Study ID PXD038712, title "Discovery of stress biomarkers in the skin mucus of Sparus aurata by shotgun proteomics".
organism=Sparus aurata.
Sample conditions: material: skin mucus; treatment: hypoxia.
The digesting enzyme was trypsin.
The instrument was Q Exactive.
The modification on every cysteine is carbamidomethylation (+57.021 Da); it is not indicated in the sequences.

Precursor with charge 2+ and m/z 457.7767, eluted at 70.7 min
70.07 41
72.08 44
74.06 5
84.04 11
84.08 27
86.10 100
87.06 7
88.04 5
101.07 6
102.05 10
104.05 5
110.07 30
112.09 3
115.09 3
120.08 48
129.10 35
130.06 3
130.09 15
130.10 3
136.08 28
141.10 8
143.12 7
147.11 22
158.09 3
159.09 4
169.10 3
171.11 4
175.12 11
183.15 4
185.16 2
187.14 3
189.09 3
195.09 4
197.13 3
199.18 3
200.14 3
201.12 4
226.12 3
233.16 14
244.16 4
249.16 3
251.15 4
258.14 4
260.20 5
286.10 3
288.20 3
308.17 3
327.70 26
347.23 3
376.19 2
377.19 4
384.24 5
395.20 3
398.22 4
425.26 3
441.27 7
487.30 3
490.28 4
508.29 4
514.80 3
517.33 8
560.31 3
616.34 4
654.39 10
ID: FLHGLSLK
Probability correct: 0.99
Modified residues: none | Chemical formula: C44H71N11O10 | Theoretical neutral mass: 913.5385 Da | Error: +0.3 ppm | Matched intensity: 58% | Bonds covered: 6 of 7 | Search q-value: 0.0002
Explained peaks: Imm-L/I 86.10 | Imm-F 120.08 | y1-H2O+ 129.10 | Imm-H 110.07 | Imm-K-NH3 84.08 | y6++ 327.70 | y1+ 147.11 | y1-NH3+ 130.09 | a2+ 233.16 | y6+ 654.39 | y5+ 517.33 | GL-CO internal 143.12 | y2+ 260.20 | y7++ 384.24 | LS internal 201.12 | b3+ 398.22 | LH internal 251.15 | HG internal 195.09 | GLS internal 258.14 | GL internal 171.11 | LHG internal 308.17 | y3+ 347.23 | HGLS internal 395.20